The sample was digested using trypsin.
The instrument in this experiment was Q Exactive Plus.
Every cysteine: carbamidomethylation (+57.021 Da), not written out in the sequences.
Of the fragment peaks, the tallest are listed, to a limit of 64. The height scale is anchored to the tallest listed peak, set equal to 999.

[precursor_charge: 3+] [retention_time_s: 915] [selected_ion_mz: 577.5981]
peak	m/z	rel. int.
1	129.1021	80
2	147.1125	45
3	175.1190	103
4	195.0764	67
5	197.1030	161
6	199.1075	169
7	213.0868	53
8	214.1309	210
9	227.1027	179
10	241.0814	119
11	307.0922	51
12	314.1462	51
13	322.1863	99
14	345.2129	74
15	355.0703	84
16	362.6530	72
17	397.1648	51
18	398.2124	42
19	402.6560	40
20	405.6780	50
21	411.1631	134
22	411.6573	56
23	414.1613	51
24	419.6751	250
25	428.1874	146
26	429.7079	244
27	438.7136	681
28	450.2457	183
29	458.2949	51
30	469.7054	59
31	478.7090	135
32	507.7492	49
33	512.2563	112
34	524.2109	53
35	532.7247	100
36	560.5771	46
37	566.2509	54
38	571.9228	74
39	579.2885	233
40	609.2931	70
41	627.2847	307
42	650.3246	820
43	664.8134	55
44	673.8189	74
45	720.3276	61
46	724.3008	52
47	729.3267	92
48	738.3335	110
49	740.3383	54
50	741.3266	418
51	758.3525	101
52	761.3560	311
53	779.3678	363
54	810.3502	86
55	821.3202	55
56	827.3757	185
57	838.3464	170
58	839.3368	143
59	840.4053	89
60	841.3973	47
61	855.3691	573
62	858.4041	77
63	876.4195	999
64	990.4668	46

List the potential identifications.
GRPSNDNNPEAEQFR, very high

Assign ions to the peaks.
[(175.1190, "y1"), (197.1030, "b2-NH3"), (199.1075, "internal-PE-CO"), (214.1309, "b2"), (227.1027, "internal-PE"), (314.1462, "b6++"), (322.1863, "y2"), (362.6530, "b7-NH3++"), (398.2124, "b4"), (414.1613, "internal-PSND"), (419.6751, "b8-NH3++"), (428.1874, "b8++"), (429.7079, "y7-H2O++"), (438.7136, "y7++"), (450.2457, "y3"), (512.2563, "b5"), (532.7247, "b10-NH3++"), (571.9228, "p-NH3+++"), (579.2885, "y4"), (627.2847, "b6"), (650.3246, "y5"), (724.3008, "b7-NH3"), (741.3266, "b7"), (761.3560, "y6-H2O"), (779.3678, "y6"), (827.3757, "a8"), (838.3464, "b8-NH3"), (855.3691, "b8"), (858.4041, "y7-H2O"), (876.4195, "y7"), (990.4668, "y8")]

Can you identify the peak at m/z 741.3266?
The ion at m/z 741.3266 is b7, corresponding to the first 7 residues (GRPSNDN), charge 1+.

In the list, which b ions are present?
b2, b4, b5, b6, b7 and b8.

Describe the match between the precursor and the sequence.
A theoretical m/z of 577.5996 puts the error at -2.5 ppm.